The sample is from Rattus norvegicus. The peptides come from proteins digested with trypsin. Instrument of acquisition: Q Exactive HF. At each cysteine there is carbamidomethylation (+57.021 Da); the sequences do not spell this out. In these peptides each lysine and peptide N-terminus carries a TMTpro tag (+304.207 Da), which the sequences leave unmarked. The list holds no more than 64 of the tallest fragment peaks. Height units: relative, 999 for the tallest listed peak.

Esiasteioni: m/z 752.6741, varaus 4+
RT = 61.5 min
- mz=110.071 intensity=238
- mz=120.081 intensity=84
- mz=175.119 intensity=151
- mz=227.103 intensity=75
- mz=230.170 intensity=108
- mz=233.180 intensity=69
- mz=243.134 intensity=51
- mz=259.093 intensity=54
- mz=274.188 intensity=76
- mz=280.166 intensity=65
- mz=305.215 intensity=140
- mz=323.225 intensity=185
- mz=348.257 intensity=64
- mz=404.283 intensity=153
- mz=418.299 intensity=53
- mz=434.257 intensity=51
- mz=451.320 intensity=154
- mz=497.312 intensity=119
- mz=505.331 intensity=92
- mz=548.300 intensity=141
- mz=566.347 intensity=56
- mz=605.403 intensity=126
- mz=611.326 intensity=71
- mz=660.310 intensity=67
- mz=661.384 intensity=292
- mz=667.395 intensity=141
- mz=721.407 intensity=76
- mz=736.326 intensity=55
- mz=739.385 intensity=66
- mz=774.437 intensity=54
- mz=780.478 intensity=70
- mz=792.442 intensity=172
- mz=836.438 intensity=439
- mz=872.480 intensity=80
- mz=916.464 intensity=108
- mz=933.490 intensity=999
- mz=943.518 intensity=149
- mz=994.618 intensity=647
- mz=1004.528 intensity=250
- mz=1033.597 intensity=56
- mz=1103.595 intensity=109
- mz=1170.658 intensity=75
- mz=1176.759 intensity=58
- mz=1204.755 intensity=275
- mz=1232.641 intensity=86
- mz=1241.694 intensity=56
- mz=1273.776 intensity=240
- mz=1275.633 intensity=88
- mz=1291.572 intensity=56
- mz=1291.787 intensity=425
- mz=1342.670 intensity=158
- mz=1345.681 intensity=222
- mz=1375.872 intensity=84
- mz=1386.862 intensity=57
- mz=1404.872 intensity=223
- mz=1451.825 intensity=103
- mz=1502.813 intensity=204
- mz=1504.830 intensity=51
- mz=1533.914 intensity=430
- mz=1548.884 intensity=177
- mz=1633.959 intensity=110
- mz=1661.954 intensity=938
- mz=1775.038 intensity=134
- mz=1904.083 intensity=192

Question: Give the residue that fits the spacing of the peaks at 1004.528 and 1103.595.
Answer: Peak-to-peak difference 99.067; matches valine (V), residue mass 99.068.

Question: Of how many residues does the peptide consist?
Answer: 22 residues long.

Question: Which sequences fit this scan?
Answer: EAGKPLSIEEIEVAPPQAHEVR
Conf.: 0.99

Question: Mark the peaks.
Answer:
- 110.071: immonium H
- 175.119: y1
- 243.134: int IE
- 259.093: int EE
- 274.188: y2
- 305.215: intact tag
- 434.257: b1
- 611.326: y5
- 660.310: int PPQAHE
- 739.385: y6
- 836.438: y7
- 916.464: y8-17
- 933.490: y8
- 994.618: b4
- 1004.528: y9
- 1103.595: y10
- 1176.759: a6
- 1204.755: b6
- 1232.641: y11
- 1273.776: b7-18
- 1291.787: b7
- 1386.862: b8-18
- 1404.872: b8
- 1533.914: b9